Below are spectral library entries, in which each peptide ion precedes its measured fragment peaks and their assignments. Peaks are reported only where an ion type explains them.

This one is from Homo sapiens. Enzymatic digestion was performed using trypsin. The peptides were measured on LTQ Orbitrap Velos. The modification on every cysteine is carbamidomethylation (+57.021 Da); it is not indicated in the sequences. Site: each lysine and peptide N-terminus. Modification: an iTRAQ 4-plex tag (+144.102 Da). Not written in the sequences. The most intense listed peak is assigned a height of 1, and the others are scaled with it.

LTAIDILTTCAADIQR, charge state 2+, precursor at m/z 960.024
430.278/1.000 [b3]  658.391/0.980 [b5]  416.262/0.709 [y3]  175.119/0.470 [y1]  258.194/0.380 [b1]  359.241/0.364 [b2]  412.268/0.269 [b3-H2O]  230.199/0.260 [a1]  286.153/0.175 [y2-NH3]  402.281/0.171 [a3]
341.231/0.169 [b2-H2O]  934.448/0.134 [y8]  543.366/0.100 [b4]
Conf.: 99%